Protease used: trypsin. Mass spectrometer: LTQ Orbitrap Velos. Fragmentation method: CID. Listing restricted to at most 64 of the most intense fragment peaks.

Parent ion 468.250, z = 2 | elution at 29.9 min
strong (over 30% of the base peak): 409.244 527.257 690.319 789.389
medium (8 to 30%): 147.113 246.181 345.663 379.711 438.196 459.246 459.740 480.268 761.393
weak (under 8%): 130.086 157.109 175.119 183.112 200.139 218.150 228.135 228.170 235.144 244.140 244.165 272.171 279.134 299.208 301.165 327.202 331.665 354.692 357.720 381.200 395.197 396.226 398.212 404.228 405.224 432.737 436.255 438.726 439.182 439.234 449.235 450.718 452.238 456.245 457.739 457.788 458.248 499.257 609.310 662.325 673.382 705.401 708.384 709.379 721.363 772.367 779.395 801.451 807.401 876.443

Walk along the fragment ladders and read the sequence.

The precursor ion (m/z 468.250, charge 2+) has a neutral mass of 934.485 Da.

The y ions, taken from the C-terminus, build up from water plus a proton (19.018):
y1 147.113: +128.095 = K
y2 246.181: +99.068 = V
y3 409.244: +163.063 = Y
y(n) 779.395: +370.151 = an unread stretch
What is left from the last y ion to MH+: 156.10 = R

Take a proton (1.007) as the start and read the b series from the N-terminus:
b2 244.140: +243.133 = a gap that fits D + K, or R + S (order open)
b3 301.165: +57.025 = G
b4 398.212: +97.047 = P
b5 527.257: +129.045 = E
b6 690.319: +163.062 = Y
b7 789.389: +99.070 = V
Last b -> MH+ - H2O (whole peptide): 128.09 = K

Between the cleavages of b 244.140 and y 779.395, by the precursor mass: 87.03 = S

RSGPEYVK, calculated mass 934.487 Da, is the peptide that was matched.

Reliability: 99%
Labelled peaks: 147.11 y(1) | 246.18 y(2) | 409.24 y(3) | 779.40 y(7) | 244.14 b(2) | 301.17 b(3) | 398.21 b(4) | 527.26 b(5) | 690.32 b(6) | 345.66 b(6)^2 | 789.39 b(7) | 395.20 b(7)^2 | 130.09 y(1)-NH3 | 228.17 y(2)-H2O | 772.37 b(7)-NH3 | 662.33 a(6) | 761.39 a(7) | 459.25 precursor-H2O^2 | 459.74 precursor-NH3^2